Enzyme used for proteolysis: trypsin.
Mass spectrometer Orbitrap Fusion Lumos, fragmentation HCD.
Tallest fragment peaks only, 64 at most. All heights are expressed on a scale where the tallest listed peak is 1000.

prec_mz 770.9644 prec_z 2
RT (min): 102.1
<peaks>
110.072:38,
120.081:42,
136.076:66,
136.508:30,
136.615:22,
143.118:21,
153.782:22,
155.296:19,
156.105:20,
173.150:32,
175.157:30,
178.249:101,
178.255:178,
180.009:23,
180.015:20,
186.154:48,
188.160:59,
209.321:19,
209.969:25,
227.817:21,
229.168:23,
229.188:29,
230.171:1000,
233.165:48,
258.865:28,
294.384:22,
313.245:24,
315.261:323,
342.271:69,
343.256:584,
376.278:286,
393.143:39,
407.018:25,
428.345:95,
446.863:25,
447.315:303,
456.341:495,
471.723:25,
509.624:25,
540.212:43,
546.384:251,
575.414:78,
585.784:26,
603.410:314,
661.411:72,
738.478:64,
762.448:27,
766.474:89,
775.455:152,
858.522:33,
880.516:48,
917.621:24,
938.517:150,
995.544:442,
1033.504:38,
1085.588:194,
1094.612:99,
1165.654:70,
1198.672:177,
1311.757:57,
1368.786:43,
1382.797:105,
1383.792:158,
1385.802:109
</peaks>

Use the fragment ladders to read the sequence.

Precursor (2+) at m/z 770.9644: neutral mass 1539.914 Da.

Stepping through the y ions from the C-terminus, beginning from water plus a proton (19.018):
y1 376.278: +357.260 = K(+229.16)
y2 447.315: +71.037 = A
y3 546.384: +99.069 = V
y4 661.411: +115.027 = D
y5 775.455: +114.044 = N
y6 938.517: +163.062 = Y
y7 1085.588: +147.071 = F
y8 1198.672: +113.084 = L/I
Last y ion to whole peptide (MH+): 342.25 = L/I with the terminal +229.16

b ladder, read from the N-terminal end, beginning with a proton (1.007):
b1 343.256: +342.249 = L/I with the terminal +229.16
b2 456.341: +113.085 = L/I
b3 603.410: +147.069 = F
b4 766.474: +163.064 = Y
b5 880.516: +114.042 = N
b6 995.544: +115.028 = D
b7 1094.612: +99.068 = V
b8 1165.654: +71.042 = A
(MH+ - H2O) less the final b ion: 357.26 = K(+229.16)

The sequence assigned to this spectrum is (tmt)-LLFYNDVAK(tmt), and its computed mass is 1539.907 Da. Caveat: nothing in these steps tells L from I.

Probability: 99%
Identified fragments: imm. F (120.081) | imm. Y (136.076) | cleaved tag (230.171) | a1 (315.261) | b1 (343.256) | y1 (376.278) | internal YND (393.143) | a2 (428.345) | y2 (447.315) | b2 (456.341) | internal FYND (540.212) | y3 (546.384) | a3 (575.414) | b3 (603.410) | y4 (661.411) | a4 (738.478) | precursor-NH3(2+) (762.448) | b4 (766.474) | y5 (775.455) | b5 (880.516) | y6 (938.517) | b6 (995.544) | y7 (1085.588) | b7 (1094.612) | b8 (1165.654) | y8 (1198.672)